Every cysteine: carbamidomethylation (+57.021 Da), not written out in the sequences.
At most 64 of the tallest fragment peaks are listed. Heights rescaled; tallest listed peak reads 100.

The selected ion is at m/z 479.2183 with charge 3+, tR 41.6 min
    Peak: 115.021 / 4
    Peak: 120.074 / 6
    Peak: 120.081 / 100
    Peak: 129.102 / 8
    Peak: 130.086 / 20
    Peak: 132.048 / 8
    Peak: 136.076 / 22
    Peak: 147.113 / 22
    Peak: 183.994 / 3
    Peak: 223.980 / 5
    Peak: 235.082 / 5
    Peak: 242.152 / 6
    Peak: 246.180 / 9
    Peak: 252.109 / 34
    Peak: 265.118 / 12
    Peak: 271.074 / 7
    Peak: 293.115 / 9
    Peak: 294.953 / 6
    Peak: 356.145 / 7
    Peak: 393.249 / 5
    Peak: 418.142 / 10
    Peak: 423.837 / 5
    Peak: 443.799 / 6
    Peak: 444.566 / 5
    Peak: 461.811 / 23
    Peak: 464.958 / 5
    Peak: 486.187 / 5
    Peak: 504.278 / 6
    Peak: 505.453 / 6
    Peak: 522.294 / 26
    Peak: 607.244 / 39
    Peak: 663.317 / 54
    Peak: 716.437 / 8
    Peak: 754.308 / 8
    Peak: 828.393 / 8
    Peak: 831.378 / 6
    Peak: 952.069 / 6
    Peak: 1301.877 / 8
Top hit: NHPEEFCEFVK
Chance of being right: 90%
Competing matches: n/a
Mods: only the fixed ones
Molecular formula: C64H90N16O20S
Calculated monoisotopic mass: 1434.6238 Da
Protein match: E3 SUMO-protein ligase ZBED1 (ZBED1, O96006)
Position in protein: 70-80
Neutral mass: 1434.633 Da
Ion assignments:
    Peak: 115.021 / 4 (?)
    Peak: 120.074 / 6 (?)
    Peak: 120.081 / 100 (imm F)
    Peak: 129.102 / 8 (y1-H2O)
    Peak: 130.086 / 20 (y1-NH3)
    Peak: 132.048 / 8 (?)
    Peak: 136.076 / 22 (?)
    Peak: 147.113 / 22 (y1)
    Peak: 183.994 / 3 (?)
    Peak: 223.980 / 5 (?)
    Peak: 235.082 / 5 (b2-NH3)
    Peak: 242.152 / 6 (?)
    Peak: 246.180 / 9 (y2)
    Peak: 252.109 / 34 (b2)
    Peak: 265.118 / 12 (?)
    Peak: 271.074 / 7 (?)
    Peak: 293.115 / 9 (?)
    Peak: 294.953 / 6 (?)
    Peak: 356.145 / 7 (int. PEE)
    Peak: 393.249 / 5 (y3)
    Peak: 418.142 / 10 (?)
    Peak: 423.837 / 5 (?)
    Peak: 443.799 / 6 (?)
    Peak: 444.566 / 5 (?)
    Peak: 461.811 / 23 (?)
    Peak: 464.958 / 5 (?)
    Peak: 486.187 / 5 (?)
    Peak: 504.278 / 6 (y4-H2O)
    Peak: 505.453 / 6 (?)
    Peak: 522.294 / 26 (y4)
    Peak: 607.244 / 39 (b5)
    Peak: 663.317 / 54 (?)
    Peak: 716.437 / 8 (?)
    Peak: 754.308 / 8 (b6)
    Peak: 828.393 / 8 (?)
    Peak: 831.378 / 6 (?)
    Peak: 952.069 / 6 (?)
    Peak: 1301.877 / 8 (?)

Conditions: The sample under study is from Homo sapiens. The peptides result from digestion with trypsin. The technique used to fragment the peptides was HCD.